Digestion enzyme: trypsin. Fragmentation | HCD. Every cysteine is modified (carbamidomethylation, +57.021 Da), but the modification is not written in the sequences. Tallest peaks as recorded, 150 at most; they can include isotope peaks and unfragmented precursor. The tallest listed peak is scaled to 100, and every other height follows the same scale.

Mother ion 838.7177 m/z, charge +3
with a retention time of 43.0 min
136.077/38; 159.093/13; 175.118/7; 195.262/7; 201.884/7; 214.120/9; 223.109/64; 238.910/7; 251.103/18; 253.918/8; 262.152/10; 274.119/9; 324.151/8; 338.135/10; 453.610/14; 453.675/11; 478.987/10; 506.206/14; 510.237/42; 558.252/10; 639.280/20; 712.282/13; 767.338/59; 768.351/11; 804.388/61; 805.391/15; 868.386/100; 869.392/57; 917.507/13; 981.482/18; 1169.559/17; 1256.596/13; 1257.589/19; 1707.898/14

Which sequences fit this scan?
SYSWGMAVNVYSTSITQETM[Oxidation]SR
Reliability: secure
Alternatives: none found

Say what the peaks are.
136.077 [imm. Y] | 159.093 [imm. W] | 175.118 [y1] | 214.120 [internal VN] | 223.109 [a2] | 251.103 [b2] | 262.152 [y2] | 274.119 [internal SW] | 338.135 [b3] | 506.206 [b4-H2O] | 510.237 [y4] | 639.280 [y5] | 712.282 [b6] | 767.338 [y6] | 804.388 [y7-CH4SO] | 805.391 [y7-CH4SO+i] | 868.386 [y7] | 869.392 [y7+i] | 981.482 [y8] | 1169.559 [y10] | 1256.596 [y11] | 1257.589 [y11+i]

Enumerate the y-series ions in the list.
y1, y2, y4, y5, y6, y7, y8, y10 and y11.

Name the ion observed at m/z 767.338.
The annotation at m/z 767.338 is y6, which stands for the last 6 residues (QETMSR), charge 1+.

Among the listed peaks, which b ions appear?
b2, b3 and b6.